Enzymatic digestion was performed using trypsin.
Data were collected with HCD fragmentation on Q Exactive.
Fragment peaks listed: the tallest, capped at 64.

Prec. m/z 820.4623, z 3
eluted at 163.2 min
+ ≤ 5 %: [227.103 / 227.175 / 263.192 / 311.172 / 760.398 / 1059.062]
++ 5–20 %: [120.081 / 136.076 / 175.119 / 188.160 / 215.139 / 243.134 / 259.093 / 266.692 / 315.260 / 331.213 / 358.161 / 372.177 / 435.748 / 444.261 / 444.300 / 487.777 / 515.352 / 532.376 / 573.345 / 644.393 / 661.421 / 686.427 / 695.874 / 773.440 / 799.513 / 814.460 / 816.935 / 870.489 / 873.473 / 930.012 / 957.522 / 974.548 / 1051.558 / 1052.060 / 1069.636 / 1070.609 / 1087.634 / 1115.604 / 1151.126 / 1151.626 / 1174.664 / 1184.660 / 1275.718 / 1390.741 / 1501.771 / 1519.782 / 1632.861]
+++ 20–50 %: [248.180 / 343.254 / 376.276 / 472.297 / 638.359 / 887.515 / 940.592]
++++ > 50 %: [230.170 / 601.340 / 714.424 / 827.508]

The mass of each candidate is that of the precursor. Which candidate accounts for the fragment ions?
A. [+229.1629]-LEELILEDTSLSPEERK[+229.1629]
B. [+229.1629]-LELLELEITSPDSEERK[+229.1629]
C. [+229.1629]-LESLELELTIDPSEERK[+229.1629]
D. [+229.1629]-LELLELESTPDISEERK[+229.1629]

The answer is [+229.1629]-LEELILEDTSLSPEERK[+229.1629], option A. Per candidate, the matched b and y ions number 30 for A, 17 for B, 10 for C and 17 for D.

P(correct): 99%
Fragment ions:
376.276: y1
532.376: y2
266.692: y2(2+)
661.421: y3
331.213: y3(2+)
887.515: y5
444.261: y5(2+)
974.548: y6
487.777: y6(2+)
1087.634: y7
1174.664: y8
1275.718: y9
638.359: y9(2+)
1390.741: y10
695.874: y10(2+)
1519.782: y11
760.398: y11(2+)
1632.861: y12
816.935: y12(2+)
873.473: y13(2+)
930.012: y14(2+)
1059.062: y16(2+)
343.254: b1
472.297: b2
601.340: b3
714.424: b4
827.508: b5
940.592: b6
1069.636: b7
1184.660: b8
515.352: y2-NH3
644.393: y3-NH3
773.440: y4-NH3
870.489: y5-NH3
435.748: y5-NH3(2+)
957.522: y6-NH3
1070.609: y7-NH3
1501.771: y11-H2O
315.260: a1
444.300: a2
573.345: a3
686.427: a4
799.513: a5
814.460: p-H2O(3+)
215.139: internal EL-CO
227.103: internal PE
227.175: internal LI
243.134: internal EL
259.093: internal EE
358.161: internal LED
372.177: internal EEL
230.170: cleaved tag